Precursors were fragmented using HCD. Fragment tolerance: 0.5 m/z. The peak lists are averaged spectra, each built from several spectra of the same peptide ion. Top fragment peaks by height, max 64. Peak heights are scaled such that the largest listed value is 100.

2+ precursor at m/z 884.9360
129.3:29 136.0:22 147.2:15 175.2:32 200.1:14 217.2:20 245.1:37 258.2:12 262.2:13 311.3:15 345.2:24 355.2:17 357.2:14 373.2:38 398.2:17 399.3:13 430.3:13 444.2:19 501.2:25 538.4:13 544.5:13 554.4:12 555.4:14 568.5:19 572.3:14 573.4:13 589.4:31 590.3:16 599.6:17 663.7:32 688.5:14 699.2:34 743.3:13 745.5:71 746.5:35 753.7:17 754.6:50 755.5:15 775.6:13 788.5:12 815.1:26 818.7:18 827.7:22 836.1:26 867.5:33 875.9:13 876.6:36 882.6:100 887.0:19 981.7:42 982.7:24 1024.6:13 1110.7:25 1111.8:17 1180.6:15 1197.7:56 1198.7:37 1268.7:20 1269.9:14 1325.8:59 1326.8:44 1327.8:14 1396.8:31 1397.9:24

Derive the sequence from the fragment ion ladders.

Precursor (2+) at m/z 884.9360: neutral mass 1767.857 Da.

y series | from C-terminus | start H2O + H+ (19.018):
y1 175.2: +156.2 = R
y 589.4: +414.2 = a stretch of undetermined residues
y 688.5: +99.1 = V
y 745.5: +57.0 = G
y 882.6: +137.1 = H
y 981.7: +99.1 = V
y 1110.7: +129.0 = E
y 1197.7: +87.0 = S
y 1268.7: +71.0 = A
y 1325.8: +57.1 = G
y 1396.8: +71.0 = A
Between the last y ion and the whole peptide (MH+): 372.1 = perhaps W + W

The b series is read from the N-terminus and starts from a proton (1.007):
b2 245.1: +244.1 = a gap consistent with D + E, or F + P, or L/I + M, or M(+15.99) + P
b3 373.2: +128.1 = K/Q
b4 444.2: +71.0 = A
b5 501.2: +57.0 = G
b6 572.3: +71.1 = A
b8 788.5: +216.2 = a gap consistent with C + L/I, or D + T, or E + S
b10 1024.6: +236.1 = a gap consistent with H + V
b 1180.6: +156.0 = a gap consistent with R, or G + V

Putting the steps together: (244.1 Da)(K/Q)AGASEVHGV(414.2 Da)R. This is not a full sequence.

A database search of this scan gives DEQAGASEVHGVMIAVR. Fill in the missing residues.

244.1: DE, 244.070 by calculation
414.2: MIAV, 414.230 by calculation
Its calculated mass is 1767.857 Da, and the precursor gives 1767.857.

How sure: confident, 99%
Interpreted peaks:
175.2: y1
217.2: a2
245.1: b2
345.2: a3 or y3
355.2: b3-H2O
373.2: b3
444.2: b4
501.2: b5
554.4: b6-H2O
572.3: b6
589.4: y5
599.6: y11^2+
663.7: y13^2+
688.5: y6
699.2: y14^2+
745.5: y7
746.5: y7 iso1
788.5: b8
827.7: y16^2+
875.9: precursor-H2O^2+
882.6: y8
981.7: y9
982.7: y9 iso1
1024.6: b10
1110.7: y10
1111.8: y10 iso1
1180.6: b12
1197.7: y11
1198.7: y11 iso1
1268.7: y12
1269.9: y12 iso1
1325.8: y13
1326.8: y13 iso1
1396.8: y14
1397.9: y14 iso1